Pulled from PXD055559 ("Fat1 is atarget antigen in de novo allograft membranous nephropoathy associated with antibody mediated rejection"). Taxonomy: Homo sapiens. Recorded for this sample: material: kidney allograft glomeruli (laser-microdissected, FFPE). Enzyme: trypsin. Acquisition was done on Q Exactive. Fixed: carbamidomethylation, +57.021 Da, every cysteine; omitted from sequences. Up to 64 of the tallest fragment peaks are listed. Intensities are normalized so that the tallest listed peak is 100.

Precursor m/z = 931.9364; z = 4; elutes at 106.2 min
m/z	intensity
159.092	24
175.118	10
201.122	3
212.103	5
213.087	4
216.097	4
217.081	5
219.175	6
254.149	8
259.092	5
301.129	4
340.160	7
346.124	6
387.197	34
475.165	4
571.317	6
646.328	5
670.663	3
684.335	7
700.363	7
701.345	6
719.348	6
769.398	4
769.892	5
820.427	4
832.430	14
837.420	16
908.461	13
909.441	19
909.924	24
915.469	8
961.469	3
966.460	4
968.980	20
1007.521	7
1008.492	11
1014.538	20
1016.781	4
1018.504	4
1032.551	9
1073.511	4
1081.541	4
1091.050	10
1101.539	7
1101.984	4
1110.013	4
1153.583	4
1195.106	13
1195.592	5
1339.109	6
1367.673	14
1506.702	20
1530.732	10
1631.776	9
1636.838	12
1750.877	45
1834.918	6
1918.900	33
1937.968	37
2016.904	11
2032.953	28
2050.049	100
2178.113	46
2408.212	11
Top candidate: YFAHSILTVSEEEWNTGETYTCVVAHEALPN[Deamidated]R
Estimated probability: 98%
Other candidates: none
Molecular formula: C165H242N42O55S
Precursor error: +0.4 ppm
Explained intensity: 45%
Cleavages seen: 17 of 31
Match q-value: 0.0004
Protein: Immunoglobulin heavy constant mu (IGHM, P01871)
Position in protein: 392-423
Matched peaks: Imm-W at 159.092, y1 at 175.118, int. SI at 201.122, int. PN[Deamidated] at 213.087, int. NT at 216.097, int. SE at 217.081, int. EE at 259.092, int. WN at 301.129, int. SEE at 346.124, y3 at 387.197, int. SEEE at 475.165, y5 at 571.317, y12(2+) at 684.335, y6 at 700.363, b6-18 at 701.345, b6 at 719.348, b7 at 832.430, y7 at 837.420, y8 at 908.461, y16(2+) at 909.441, b8-18 at 915.469, y9 at 1007.521, b9-18 at 1014.538, b9 at 1032.551, y19(2+) at 1110.013, y12 at 1367.673, b13 at 1506.702, y13 at 1530.732, y14 at 1631.776, y17 at 1918.900, y18 at 2032.953